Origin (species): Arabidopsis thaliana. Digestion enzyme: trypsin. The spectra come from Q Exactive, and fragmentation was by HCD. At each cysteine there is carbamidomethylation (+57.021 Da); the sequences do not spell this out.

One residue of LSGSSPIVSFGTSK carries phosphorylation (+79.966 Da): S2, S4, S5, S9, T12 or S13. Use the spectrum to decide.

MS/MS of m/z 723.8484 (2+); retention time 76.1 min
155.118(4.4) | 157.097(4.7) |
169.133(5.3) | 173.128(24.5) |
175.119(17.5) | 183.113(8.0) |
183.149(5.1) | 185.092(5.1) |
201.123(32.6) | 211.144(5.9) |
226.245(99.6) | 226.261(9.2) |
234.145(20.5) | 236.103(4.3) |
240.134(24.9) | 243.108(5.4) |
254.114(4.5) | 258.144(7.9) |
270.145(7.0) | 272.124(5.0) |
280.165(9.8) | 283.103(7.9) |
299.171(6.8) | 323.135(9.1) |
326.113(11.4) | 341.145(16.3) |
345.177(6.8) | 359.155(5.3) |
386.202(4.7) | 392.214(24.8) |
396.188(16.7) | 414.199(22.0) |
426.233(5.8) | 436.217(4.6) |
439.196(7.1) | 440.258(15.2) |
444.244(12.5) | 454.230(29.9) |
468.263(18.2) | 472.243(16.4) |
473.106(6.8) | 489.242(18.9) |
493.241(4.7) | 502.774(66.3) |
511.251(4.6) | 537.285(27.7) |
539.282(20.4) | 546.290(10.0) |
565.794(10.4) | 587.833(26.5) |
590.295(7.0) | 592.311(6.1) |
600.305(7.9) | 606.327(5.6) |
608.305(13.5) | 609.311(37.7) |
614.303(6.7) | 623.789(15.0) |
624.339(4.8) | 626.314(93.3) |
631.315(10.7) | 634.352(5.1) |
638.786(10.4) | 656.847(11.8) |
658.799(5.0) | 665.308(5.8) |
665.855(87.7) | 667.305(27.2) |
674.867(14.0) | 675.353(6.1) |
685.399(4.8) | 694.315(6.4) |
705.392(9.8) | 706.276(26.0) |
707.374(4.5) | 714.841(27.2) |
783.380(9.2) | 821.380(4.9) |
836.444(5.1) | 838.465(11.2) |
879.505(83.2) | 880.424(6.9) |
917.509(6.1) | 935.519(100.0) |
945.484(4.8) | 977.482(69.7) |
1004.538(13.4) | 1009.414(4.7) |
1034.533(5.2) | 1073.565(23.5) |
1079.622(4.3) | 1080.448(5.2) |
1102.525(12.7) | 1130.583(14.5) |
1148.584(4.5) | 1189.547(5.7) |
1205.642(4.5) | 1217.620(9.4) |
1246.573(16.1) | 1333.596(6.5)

The modified site is S5, giving LSGSS(+79.97)PIVSFGTSK. The fragment evidence, b4 at 345.177 and y10 at 1102.525, agrees with S5 but not with S4. The signal assigned to b2 at 201.123, y12^2 at 623.789 and y12 at 1246.573 is compatible with S5 and not with S2. Supporting ion data: y9^2 at 468.263, y6 at 626.314 and y9 at 935.519. Fit: S5, not S9.

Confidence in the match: firm, 99%
Marked peaks: 234.145 = y2; 392.214 = y4; 539.282 = y5; 626.314 = y6; 838.465 = y8; 935.519 = y9; 468.263 = y9^2; 1102.525 = y10; 1189.547 = y11; 1246.573 = y12; 623.789 = y12^2; 1333.596 = y13; 667.305 = y13^2; 201.123 = b2; 258.144 = b3; 345.177 = b4; 821.380 = b8; 608.305 = y6-H2O; 707.374 = y7-H2O; 917.509 = y9-H2O; 1004.538 = y10-H3PO4; 502.774 = y10-H3PO4^2; 546.290 = y11-H3PO4^2; 1148.584 = y12-H3PO4; 183.113 = b2-H2O; 240.134 = b3-H2O; 414.199 = b5-H3PO4; 511.251 = b6-H3PO4; 624.339 = b7-H3PO4; 173.128 = a2; 714.841 = prec-H2O^2; 183.149 = internal PI-CO; 211.144 = internal PI